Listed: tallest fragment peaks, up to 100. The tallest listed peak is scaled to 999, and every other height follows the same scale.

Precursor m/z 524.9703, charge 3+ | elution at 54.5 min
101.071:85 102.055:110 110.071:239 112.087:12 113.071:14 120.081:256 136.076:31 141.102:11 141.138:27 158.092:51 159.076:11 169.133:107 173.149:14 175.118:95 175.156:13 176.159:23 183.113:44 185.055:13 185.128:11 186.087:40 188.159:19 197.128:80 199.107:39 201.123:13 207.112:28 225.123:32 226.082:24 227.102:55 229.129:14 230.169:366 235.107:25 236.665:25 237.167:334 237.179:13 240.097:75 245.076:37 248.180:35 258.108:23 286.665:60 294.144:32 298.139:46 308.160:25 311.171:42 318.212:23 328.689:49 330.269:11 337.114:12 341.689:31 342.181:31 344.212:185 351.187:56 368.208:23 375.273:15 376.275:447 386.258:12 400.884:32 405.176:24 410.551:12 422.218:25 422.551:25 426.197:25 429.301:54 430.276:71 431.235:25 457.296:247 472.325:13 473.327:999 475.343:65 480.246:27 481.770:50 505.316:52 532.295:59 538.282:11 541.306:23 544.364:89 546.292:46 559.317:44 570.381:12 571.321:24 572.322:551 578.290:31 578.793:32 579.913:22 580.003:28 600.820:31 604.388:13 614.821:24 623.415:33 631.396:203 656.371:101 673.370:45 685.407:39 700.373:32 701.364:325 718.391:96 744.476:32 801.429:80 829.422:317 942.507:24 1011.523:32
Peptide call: [TMT6plex]-NLDEQLSAPK[TMT6plex]
Probability correct: 99%
Modifications: a TMT 6/10/11-plex tag on the N-terminus and a TMT 6/10/11-plex tag on K10; Calculated monoisotopic mass: 1571.8925 Da; Mass error: -2.2 ppm; Intensity explained: 62%; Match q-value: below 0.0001; Organism: Mus musculus; Precursor neutral mass: 1571.889 Da; Order not fixed by the main ion series: none
Ions assigned: 376.275 [y1], 473.327 [y2], 237.167 [y2 2+], 544.364 [y3], 631.396 [y4], 744.476 [y5], 344.212 [b1], 457.296 [b2], 572.322 [b3], 701.364 [b4], 829.422 [b5], 942.507 [b6], 1011.523 [b7-H2O], 429.301 [a2], 673.370 [a4], 801.429 [a5], 159.076 [int SA], 183.113 [int LS-H2O], 201.123 [int LS], 240.097 [int EQ-H2O], 245.076 [int DE], 258.108 [int EQ], 101.071 [imm. Q], 102.055 [imm. E], 230.169 [tag ion]

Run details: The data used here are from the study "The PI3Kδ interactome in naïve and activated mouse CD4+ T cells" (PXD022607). The sample was sourced from Mus musculus. The sample: material: CD4+ T cell blasts; extract: streptavidin affinity purification; mixed: p110δ-AviTag vs control pull-down, unstimulated vs TCR-stimulated. Protein cleavage by trypsin. MS instrument: Q Exactive Plus | fragmentation: HCD.